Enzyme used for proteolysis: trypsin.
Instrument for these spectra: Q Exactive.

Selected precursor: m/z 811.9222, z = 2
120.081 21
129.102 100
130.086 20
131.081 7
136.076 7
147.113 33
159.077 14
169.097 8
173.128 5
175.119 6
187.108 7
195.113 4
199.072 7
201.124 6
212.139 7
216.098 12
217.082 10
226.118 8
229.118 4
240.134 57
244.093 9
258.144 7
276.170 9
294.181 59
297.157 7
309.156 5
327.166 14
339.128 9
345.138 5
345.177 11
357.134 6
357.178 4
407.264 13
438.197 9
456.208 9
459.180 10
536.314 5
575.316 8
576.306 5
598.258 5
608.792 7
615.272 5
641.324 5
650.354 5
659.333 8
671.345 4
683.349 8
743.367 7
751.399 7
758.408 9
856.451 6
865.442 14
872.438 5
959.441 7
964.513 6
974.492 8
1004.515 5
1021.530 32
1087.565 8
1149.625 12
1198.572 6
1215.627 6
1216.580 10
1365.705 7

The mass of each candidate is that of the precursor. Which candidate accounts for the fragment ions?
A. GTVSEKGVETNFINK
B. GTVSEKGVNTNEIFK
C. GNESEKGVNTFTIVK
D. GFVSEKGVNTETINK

B

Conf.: 0.99
Identified fragments: {"120.081": "imm(F)", "129.102": "y1-18", "130.086": "y1-17", "131.081": "a2", "147.113": "y1", "159.077": "b2", "169.097": "internal-VS-18", "173.128": "internal-TV-28", "187.108": "internal-VS", "199.072": "internal-SE-18", "201.124": "internal-TV", "216.098": "internal-NT", "217.082": "internal-SE", "240.134": "b3-18", "244.093": "internal-NE", "258.144": "b3", "276.170": "y2-18", "294.181": "y2", "327.166": "b4-18", "345.138": "internal-TNE", "345.177": "b4", "357.178": "internal-NEI", "407.264": "y3", "456.208": "b5-18", "459.180": "internal-NTNE", "575.316": "y10^2", "608.792": "b12^2", "641.324": "b7-18", "650.354": "y5", "659.333": "b7", "683.349": "y12^2", "751.399": "y6", "758.408": "b8", "865.442": "y7", "964.513": "y8", "1021.530": "y9", "1149.625": "y10", "1198.572": "b12-18", "1216.580": "b12", "1365.705": "y12"}